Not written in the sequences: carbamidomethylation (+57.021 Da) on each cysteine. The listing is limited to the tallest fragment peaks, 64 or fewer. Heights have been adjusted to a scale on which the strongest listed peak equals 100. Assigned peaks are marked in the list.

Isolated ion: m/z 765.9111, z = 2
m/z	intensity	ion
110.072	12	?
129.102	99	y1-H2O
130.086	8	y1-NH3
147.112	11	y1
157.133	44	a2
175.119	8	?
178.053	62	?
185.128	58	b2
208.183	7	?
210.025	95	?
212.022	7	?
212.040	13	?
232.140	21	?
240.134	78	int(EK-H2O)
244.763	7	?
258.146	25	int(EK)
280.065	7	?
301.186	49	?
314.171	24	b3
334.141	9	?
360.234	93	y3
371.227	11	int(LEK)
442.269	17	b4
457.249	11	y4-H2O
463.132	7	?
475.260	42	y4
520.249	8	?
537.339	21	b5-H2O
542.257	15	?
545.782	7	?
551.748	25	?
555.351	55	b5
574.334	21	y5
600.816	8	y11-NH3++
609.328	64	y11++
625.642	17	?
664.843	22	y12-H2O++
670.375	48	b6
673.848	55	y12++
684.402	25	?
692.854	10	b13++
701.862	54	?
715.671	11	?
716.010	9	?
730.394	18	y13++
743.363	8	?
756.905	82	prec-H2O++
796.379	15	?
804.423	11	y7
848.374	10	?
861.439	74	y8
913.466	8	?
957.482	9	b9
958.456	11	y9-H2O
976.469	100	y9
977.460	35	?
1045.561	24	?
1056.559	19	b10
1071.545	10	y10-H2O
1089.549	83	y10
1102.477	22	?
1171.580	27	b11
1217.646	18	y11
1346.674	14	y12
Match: ALEKLDGTEVN[+0.9840]GRK
Match confidence: 99%
Also possible: none
Modified residues: deamidation on N11
Formula: C64H111N19O24
Share of listed intensity explained: 68%
Bonds covered: 11 of 13
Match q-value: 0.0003
Measured neutral mass: 1529.808 Da

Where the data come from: The study's record names Homo sapiens and Mus musculus. Protein digestion was performed with trypsin. Acquisition was done on Q Exactive.